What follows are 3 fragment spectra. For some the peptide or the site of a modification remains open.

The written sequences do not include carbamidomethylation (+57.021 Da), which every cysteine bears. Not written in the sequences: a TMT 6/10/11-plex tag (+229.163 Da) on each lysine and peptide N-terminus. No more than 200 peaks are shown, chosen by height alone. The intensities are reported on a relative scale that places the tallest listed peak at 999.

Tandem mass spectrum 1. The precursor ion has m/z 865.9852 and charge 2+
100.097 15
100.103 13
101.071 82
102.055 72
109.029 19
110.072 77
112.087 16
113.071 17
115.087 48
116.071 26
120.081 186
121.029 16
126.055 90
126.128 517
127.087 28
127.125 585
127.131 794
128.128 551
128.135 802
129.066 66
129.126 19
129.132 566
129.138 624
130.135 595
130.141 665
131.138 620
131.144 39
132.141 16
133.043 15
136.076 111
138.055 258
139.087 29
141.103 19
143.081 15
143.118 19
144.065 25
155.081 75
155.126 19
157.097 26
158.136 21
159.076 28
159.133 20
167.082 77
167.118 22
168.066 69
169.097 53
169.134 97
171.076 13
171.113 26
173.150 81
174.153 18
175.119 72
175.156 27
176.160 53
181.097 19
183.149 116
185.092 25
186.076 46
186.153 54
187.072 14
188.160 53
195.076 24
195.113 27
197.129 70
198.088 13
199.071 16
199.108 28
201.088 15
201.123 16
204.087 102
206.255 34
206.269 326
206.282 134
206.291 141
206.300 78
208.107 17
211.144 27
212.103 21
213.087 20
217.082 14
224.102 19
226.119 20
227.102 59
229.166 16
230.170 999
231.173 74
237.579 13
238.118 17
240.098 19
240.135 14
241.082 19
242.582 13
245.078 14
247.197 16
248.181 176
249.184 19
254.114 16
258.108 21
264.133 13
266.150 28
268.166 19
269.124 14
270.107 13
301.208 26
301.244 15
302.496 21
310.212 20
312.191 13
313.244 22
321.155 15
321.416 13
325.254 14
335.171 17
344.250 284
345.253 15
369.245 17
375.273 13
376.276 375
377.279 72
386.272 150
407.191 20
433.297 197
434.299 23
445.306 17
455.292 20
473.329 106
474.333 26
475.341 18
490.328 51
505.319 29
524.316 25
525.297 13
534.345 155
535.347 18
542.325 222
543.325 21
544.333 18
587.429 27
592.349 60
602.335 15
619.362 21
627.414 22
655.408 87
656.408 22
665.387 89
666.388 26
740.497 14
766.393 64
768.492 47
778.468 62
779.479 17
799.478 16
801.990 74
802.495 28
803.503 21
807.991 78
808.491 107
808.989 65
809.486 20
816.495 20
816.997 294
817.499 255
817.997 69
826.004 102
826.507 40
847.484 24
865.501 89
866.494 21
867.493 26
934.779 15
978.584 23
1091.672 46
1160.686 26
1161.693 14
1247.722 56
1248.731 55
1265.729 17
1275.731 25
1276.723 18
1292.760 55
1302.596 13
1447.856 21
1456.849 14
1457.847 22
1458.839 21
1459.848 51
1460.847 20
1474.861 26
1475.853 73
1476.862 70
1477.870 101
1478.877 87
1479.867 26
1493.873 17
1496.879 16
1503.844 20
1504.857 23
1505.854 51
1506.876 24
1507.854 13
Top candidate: RSS(ph)LLSLMTGK
Estimated confidence: 75%
Also possible: RS(ph)SLLSLMTGK, probability 25%
From protein: Rab11 family-interacting protein 1 (RAB11FIP1, Q6WKZ4); Organism: Homo sapiens
Labelled peaks, assuming the first: y1 = 376.276, y2 = 433.297, y3 = 534.345, y4 = 665.387, y5 = 778.468, y7 = 978.584, y8 = 1091.672, b1 = 386.272, y6-H2O = 847.484, y9-H3PO4 = 1160.686, y10-H3PO4 = 1247.722, b2-H2O = 455.292, b3-H3PO4 = 542.325, b4-H3PO4 = 655.408, b5-H3PO4 = 768.492, a2 = 445.306, precursor-H3PO4(2+) = 816.997, immonium R-NH3 = 112.087, tag ion = 230.170, reporter = 126.128, reporter = 127.125, reporter = 127.131, reporter = 128.128, reporter = 128.135, reporter = 129.126, reporter = 129.132, reporter = 129.138, reporter = 130.135, reporter = 130.141, reporter = 131.138, reporter = 131.144, reporter M+1 = 132.141, tag ion M+1 = 231.173, y1 M+1 = 377.279, y2 M+1 = 434.299, y3 M+1 = 535.347, b3-H3PO4 M+1 = 543.325, b4-H3PO4 M+1 = 656.408, y4 M+1 = 666.388, y5 M+1 = 779.479, precursor-H3PO4(2+) M+1 = 817.499, precursor-H3PO4(2+) M+2 = 817.997, y9-H3PO4 M+1 = 1161.693, y10-H3PO4 M+1 = 1248.731

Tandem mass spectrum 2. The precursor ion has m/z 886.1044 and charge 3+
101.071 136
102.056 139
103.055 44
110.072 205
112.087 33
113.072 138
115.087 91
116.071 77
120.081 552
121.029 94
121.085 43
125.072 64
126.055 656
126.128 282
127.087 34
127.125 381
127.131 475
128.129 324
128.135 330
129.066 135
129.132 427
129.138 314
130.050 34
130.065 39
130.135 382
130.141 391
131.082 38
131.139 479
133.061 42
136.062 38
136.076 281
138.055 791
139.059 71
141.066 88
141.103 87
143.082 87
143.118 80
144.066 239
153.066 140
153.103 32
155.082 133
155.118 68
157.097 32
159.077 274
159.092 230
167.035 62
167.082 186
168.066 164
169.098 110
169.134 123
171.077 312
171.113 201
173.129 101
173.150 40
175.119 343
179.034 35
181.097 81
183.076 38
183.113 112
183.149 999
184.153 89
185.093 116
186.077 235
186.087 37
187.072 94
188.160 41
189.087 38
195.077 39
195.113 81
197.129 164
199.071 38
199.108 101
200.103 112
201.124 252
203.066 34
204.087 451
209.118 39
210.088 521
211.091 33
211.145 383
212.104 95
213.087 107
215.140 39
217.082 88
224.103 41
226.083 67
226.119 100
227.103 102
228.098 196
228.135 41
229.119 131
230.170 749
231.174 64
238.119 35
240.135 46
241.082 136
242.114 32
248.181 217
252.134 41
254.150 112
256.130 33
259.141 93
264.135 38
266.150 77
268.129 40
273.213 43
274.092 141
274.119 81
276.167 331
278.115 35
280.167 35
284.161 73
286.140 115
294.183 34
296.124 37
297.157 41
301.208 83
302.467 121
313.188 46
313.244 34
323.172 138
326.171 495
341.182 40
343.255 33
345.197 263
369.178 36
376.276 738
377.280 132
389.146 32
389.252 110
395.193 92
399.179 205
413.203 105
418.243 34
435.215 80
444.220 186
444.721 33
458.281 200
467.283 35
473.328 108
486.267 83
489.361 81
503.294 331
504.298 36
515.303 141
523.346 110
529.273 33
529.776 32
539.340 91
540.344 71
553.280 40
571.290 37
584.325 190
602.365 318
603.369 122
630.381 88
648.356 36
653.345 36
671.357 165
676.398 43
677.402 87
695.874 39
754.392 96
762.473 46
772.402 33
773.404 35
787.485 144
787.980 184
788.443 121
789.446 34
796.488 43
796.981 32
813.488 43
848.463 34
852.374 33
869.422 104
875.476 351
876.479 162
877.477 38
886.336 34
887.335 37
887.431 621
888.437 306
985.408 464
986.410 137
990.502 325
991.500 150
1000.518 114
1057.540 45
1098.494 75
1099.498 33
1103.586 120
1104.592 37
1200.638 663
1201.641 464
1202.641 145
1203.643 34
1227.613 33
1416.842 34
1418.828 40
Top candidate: DLGS(ph)STDLGTSLPLDSWVNITR
Estimated confidence: 65%
Also possible: DLGSS(ph)TDLGTSLPLDSWVNITR, probability 30%; DLGSST(ph)DLGTSLPLDSWVNITR, probability 5%
From protein: Ubiquitin carboxyl-terminal hydrolase 54 (USP54, Q70EL1); Organism: Homo sapiens
Labelled peaks, assuming the first: y1 = 175.119, y2 = 276.167, y3 = 389.252, y4 = 503.294, y5 = 602.365, y6 = 788.443, y7 = 875.476, y8 = 990.502, y9 = 1103.586, y10 = 1200.638, b1 = 345.197, b2 = 458.281, b3 = 515.303, b7 = 985.408, b8 = 1098.494, y2-NH3 = 259.141, y4-NH3 = 486.267, y11-H2O(2+) = 648.356, b4-H3PO4 = 584.325, b5-H3PO4 = 671.357, b6-H3PO4 = 772.402, b6-H2O = 852.374, b8-H3PO4 = 1000.518, b9-H3PO4 = 1057.540, internal DLG = 286.140, internal PLD = 326.171, internal DSW = 389.146, internal PLDS = 413.203, immonium R-NH3 = 112.087, immonium W = 159.092, tag ion = 230.170, reporter = 126.128, reporter = 127.125, reporter = 127.131, reporter = 128.129, reporter = 128.135, reporter = 129.132, reporter = 129.138, reporter = 130.135, reporter = 130.141, reporter = 131.139, tag ion M+1 = 231.174, y4 M+1 = 504.298, y5 M+1 = 603.369, y6 M+1 = 789.446, y7 M+1 = 876.479, y7 M+2 = 877.477, b7 M+1 = 986.410, y8 M+1 = 991.500, b8 M+1 = 1099.498, y9 M+1 = 1104.592, y10 M+1 = 1201.641, y10 M+2 = 1202.641, y10 M+3 = 1203.643

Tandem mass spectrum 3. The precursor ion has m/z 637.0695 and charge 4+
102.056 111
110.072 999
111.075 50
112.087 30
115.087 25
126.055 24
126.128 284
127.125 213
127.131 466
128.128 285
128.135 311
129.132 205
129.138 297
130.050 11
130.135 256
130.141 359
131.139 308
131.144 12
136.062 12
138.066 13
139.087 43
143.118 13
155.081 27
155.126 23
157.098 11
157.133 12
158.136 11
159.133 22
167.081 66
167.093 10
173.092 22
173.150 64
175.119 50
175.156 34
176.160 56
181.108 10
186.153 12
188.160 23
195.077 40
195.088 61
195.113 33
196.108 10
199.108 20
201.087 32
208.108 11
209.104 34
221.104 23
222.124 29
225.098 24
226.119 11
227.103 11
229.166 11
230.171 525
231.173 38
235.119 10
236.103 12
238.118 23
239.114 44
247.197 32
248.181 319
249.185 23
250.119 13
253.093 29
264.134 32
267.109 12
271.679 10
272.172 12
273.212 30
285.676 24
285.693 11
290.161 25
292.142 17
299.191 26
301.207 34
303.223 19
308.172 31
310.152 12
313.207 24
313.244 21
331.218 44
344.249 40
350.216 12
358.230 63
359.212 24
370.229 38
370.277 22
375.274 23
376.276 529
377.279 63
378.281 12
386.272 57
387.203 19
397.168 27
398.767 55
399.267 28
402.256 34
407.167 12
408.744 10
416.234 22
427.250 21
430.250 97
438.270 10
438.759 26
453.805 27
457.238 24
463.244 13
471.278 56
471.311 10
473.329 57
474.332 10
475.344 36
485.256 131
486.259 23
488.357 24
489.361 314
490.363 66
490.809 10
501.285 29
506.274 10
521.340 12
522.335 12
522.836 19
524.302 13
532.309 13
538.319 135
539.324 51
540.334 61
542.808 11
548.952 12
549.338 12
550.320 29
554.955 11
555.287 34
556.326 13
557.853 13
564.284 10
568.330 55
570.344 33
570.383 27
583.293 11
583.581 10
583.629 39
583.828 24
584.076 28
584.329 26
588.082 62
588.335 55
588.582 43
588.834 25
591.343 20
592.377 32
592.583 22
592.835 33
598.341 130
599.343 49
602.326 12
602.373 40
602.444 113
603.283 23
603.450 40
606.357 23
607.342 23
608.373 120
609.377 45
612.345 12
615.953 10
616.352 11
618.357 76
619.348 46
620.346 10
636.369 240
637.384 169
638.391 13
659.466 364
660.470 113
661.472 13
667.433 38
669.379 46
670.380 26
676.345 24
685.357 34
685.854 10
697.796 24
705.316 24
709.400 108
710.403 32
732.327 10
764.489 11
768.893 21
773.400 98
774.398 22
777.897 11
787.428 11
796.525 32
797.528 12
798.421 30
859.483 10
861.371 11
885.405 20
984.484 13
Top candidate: no confident match

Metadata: The sample originates from Homo sapiens. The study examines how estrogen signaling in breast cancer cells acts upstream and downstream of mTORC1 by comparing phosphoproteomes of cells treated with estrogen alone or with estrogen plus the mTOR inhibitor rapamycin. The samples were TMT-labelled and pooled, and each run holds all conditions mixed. MS/MS acquired on Q Exactive.